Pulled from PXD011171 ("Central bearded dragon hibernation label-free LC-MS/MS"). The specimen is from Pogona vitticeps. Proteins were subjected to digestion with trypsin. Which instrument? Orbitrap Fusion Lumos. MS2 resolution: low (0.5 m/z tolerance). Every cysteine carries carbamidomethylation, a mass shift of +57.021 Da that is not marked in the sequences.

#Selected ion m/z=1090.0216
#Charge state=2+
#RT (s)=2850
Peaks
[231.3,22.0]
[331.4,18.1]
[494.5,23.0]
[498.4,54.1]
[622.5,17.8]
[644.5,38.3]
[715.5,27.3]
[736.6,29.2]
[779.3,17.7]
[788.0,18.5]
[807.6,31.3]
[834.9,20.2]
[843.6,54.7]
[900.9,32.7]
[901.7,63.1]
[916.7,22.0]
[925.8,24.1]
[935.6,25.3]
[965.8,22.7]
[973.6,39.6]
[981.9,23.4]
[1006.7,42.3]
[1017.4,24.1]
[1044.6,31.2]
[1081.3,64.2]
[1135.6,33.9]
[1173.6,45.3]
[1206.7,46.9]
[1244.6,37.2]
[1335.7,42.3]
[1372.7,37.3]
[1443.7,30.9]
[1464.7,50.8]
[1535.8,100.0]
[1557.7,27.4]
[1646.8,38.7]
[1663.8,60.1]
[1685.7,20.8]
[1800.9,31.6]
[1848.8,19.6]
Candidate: SYKHQAEEAEAQANQYLAK, 0.99
Modifications: none
Formula: C94H143N27O33
Mass error: -2.5 ppm
Explained intensity: 81%
Bond coverage: 15 of 18
Organism: Pogona vitticeps
Residues whose order the peaks leave open: S1-K3, L17-A18
Assigned peaks: {"331.4": "y3+", "494.5": "y4+", "622.5": "y5+", "736.6": "y6+", "807.6": "y7+", "935.6": "y8+", "1006.7": "y9+", "1135.6": "y10+", "1206.7": "y11+", "1335.7": "y12+", "1464.7": "y13+", "1535.8": "y14+", "1663.8": "y15+", "1800.9": "y16+", "900.9": "y16++", "644.5": "b5+", "715.5": "b6+", "973.6": "b8+", "1044.6": "b9+", "1173.6": "b10+", "1244.6": "b11+", "1372.7": "b12+", "1443.7": "b13+", "1557.7": "b14+", "779.3": "b14++", "1685.7": "b15+", "843.6": "b15++", "1848.8": "b16+", "1017.4": "b18++", "1646.8": "y15-NH3+", "1081.3": "prec-H2O++"}